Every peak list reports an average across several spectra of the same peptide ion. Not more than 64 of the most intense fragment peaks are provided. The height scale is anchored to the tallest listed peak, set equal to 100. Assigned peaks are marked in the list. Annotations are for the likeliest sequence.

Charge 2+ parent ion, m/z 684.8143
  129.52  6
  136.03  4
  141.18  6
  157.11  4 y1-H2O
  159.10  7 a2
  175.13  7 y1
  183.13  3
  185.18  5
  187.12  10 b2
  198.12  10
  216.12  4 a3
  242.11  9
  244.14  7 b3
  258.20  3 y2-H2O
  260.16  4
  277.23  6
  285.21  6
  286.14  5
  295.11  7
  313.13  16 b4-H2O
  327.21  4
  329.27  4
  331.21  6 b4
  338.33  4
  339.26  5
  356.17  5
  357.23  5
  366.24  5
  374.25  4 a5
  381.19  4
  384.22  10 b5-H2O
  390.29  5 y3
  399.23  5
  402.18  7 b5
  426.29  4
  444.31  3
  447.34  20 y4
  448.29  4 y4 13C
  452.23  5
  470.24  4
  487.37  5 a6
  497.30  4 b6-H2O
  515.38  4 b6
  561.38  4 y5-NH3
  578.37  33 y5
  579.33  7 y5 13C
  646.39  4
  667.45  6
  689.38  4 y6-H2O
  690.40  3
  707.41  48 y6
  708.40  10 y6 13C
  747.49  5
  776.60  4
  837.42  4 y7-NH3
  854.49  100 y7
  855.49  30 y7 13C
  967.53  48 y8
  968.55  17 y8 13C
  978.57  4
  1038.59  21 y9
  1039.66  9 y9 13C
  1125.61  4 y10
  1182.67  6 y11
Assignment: ADGSALFEMGNTR
Confidence: 99%
Theoretical neutral mass: 1367.6140 Da
Bonds covered: 10 of 12
Stretches of unproven order: A1-D2, N11-T12

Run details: The sample was prepared from Zea mays. The fragmentation method was HCD. Fragment tolerance: 0.5 m/z.